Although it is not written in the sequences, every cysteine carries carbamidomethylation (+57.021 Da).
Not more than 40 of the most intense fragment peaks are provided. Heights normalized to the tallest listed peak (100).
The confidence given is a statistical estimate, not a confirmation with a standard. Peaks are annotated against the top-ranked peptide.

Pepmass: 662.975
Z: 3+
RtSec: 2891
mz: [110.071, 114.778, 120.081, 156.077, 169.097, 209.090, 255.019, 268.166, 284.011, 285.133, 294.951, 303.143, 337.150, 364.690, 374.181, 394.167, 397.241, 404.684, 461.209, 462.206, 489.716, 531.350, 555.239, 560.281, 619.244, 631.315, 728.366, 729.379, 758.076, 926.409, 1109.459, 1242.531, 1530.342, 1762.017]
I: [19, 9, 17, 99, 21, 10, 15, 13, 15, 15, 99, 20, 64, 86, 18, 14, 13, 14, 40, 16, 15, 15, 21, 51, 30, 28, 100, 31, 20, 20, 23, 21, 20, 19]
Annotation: 156.077 [y_1+], 303.143 [y_2+], 374.181 [y_3+], 461.209 [y_4+], 560.281 [y_5+], 631.315 [y_6+], 728.366 [y_7+], 364.690 [y_7++], 285.133 [y_2-H2O+], 209.090 [b_2-H2O+], 337.150 [b_3-H2O+], 394.167 [b_4-H2O+], 926.409 [b_8-H2O+], 1242.531 [b_11-NH3+], 169.097 [int(PA)], 268.166 [int(PAV)], 110.071 [immonium H], 120.081 [immonium F]
Interpretation: EPQGFHFTNSNPAVSAFH - highly likely, 90%
PTMs: none; Calculated mass: 1985.9020 Da; Bond coverage: 7 of 17; From protein: DNA polymerase iota (POLI, Q9UNA4); Protein positions: 640-657; Protein's organism: Homo sapiens; Order not shown by the fragments: E1-N11

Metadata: The sample is from Homo sapiens. Note that fragmentation was by HCD.